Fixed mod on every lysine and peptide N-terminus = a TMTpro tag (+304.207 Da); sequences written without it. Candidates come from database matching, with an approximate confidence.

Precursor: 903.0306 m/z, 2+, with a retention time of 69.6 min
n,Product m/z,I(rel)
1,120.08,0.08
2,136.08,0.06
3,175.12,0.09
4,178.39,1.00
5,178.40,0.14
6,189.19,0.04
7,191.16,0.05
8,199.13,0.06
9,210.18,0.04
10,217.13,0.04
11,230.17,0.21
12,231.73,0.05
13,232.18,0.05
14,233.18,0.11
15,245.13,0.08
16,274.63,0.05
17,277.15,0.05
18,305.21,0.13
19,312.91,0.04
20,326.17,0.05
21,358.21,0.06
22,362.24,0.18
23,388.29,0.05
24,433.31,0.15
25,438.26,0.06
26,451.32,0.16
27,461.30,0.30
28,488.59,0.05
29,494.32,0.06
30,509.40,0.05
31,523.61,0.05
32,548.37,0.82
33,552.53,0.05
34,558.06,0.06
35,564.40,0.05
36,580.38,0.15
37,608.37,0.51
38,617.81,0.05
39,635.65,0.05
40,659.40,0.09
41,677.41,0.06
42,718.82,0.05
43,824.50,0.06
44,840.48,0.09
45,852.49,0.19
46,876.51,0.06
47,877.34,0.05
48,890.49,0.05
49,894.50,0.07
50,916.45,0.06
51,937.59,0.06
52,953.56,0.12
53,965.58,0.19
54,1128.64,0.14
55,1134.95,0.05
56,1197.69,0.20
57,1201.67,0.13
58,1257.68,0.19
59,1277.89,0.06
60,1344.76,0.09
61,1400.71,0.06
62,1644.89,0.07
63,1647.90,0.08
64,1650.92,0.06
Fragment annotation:
m/z 120.08: Imm-F
m/z 136.08: Imm-Y
m/z 217.13: internal FP-28
m/z 245.13: internal FP
m/z 277.15: internal LY
m/z 305.21: whole tag
m/z 358.21: internal PFL
m/z 362.24: b(1)
m/z 433.31: a(2)
m/z 451.32: y(1)
m/z 461.30: b(2)
m/z 548.37: y(2)
m/z 580.38: a(3)
m/z 608.37: b(3)
m/z 659.40: y(3)-18
m/z 677.41: y(3)
m/z 824.50: a(5)
m/z 840.48: y(4)
m/z 852.49: b(5)
m/z 937.59: a(6)
m/z 953.56: y(5)
m/z 965.58: b(6)
m/z 1128.64: b(7)
m/z 1197.69: y(7)
m/z 1257.68: b(8)
m/z 1344.76: y(8)
Peptide: GVFPFLYEPK [almost certain]
Calculated mass: 1804.0420 Da; Matched intensity: 56%; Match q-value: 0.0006

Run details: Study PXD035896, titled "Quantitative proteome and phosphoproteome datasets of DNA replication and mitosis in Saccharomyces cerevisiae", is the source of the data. Sample origin: Saccharomyces cerevisiae. Experimental condition: strain: W303; material: cells; genotype: wild type; medium: YEPD (yeast extract, peptone, glucose); method: TMT isobaric labelling. Cleavage enzyme: trypsin. The peptide ions were fragmented by HCD.